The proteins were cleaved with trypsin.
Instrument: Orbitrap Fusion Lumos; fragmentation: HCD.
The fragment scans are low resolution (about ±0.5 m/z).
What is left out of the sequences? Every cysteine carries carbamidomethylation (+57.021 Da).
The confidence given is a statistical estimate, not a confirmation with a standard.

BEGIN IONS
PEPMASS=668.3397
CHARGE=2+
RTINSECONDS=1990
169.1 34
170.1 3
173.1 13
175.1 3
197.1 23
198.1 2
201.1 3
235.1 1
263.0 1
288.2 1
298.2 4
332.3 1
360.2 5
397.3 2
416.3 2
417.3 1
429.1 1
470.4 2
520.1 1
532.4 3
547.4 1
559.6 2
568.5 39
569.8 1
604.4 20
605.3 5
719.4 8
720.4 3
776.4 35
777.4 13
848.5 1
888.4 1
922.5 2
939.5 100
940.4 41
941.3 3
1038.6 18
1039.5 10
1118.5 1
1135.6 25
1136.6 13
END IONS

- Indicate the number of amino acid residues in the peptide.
  Residues: 12.

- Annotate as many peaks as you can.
  175.1: y1 +R; 416.3: y3 +QI; 547.4: y4 +M; 604.4: y5 +G; 719.4: y6 +D; 360.2: y6++; 776.4: y7 +G; 939.5: y8 +Y; 470.4: y8++; 1038.6: y9 +V; 1135.6: y10 +P; 568.5: y10++; 201.1: b2 +SL; 298.2: b3 +P; 397.3: b4 +V; 922.5: y8-NH3; 173.1: a2; 532.4: a5; 605.3: y5 isotope; 720.4: y6 isotope; 777.4: y7 isotope; 940.4: y8 isotope; 1039.5: y9 isotope; 1136.6: y10 isotope

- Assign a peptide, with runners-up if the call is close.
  {"SLPVYGDGMQIR": "confident"}

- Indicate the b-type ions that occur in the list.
  b2, b3 and b4.